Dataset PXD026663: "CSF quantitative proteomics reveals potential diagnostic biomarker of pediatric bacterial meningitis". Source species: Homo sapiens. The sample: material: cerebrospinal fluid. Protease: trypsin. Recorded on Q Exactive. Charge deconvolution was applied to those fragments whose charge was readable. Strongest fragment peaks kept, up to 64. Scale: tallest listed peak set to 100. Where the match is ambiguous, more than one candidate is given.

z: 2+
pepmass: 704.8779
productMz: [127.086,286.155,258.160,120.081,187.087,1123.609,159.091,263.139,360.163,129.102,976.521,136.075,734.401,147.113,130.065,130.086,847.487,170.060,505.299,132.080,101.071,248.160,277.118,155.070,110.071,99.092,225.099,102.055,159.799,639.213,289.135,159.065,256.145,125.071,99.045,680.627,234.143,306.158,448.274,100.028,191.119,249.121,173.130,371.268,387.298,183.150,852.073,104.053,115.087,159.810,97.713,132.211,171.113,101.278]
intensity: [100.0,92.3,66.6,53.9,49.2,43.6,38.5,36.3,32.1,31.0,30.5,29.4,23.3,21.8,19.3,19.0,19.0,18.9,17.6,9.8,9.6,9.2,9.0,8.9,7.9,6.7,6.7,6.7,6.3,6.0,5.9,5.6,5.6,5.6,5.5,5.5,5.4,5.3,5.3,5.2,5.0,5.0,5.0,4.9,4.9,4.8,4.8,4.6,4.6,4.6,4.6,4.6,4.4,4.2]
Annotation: 147.113 y1 +K | 248.160 y2 +T | 448.274 y4 +SI | 505.299 y5 +G | 734.401 y7 +TQ | 847.487 y8 +L | 976.521 y9 +E | 1123.609 y10 +F | 286.155 b2 +VW | 129.102 y1-H2O | 130.086 y1-NH3 | 258.160 a2 | 249.121 internal-FE-CO | 277.118 internal-FE | 101.071 Q immonium | 102.055 E immonium | 120.081 F immonium | 159.091 W immonium
Match: VWFELTQGSITK (highly likely, 95%)
Molecular formula: C66H101N15O19
Share of listed intensity explained: 53%
Bond coverage: 8 of 11
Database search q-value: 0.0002
Taxon: Homo sapiens
Precursor neutral mass: 1407.741 Da
Order not shown by the fragments: V1-W2, T6-Q7, S9-I10